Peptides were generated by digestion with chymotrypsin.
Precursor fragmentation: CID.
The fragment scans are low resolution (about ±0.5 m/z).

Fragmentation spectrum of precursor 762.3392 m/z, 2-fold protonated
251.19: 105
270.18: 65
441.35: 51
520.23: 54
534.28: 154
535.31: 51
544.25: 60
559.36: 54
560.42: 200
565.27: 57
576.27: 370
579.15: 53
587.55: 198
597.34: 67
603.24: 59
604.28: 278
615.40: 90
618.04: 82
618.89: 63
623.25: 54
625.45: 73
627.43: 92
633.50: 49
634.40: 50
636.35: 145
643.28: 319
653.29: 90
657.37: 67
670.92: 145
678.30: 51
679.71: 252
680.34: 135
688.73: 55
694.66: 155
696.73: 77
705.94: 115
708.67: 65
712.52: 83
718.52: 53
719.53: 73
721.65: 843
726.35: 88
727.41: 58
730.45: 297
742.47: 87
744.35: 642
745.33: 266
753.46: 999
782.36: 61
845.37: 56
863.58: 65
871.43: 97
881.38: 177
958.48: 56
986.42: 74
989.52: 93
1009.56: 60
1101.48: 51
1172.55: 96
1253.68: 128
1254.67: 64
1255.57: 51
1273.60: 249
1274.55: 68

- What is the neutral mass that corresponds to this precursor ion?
  1522.664 Da, where the mass equals 2 times (m/z − 1.00728).

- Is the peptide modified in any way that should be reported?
  Yes. What should be reported: oxidation on M10.

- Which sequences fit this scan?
  IHTADDEVKM(ox)DSF
Match confidence: confident, 99%

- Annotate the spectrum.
  251.19 (b2), 520.23 (b5-H2O), 643.28 (y5), 653.29 (b6), 705.94 (y12^2), 742.47 (y6), 753.46 (precursor-H2O^2), 782.36 (b7), 871.43 (y7), 881.38 (b8), 986.42 (y8), 1009.56 (b9), 1101.48 (y9), 1172.55 (y10), 1253.68 (b11-H2O), 1273.60 (y11), 1274.55 (y11 M+1)

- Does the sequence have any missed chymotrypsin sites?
  No missed sites.

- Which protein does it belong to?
  FRAS1-related extracellular matrix protein 2 (FREM2, Q5SZK8), residues 1495 to 1507.

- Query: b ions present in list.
  b2, b6, b7, b8 and b9.

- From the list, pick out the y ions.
  y5, y6, y7, y8, y9, y10, y11 and y12.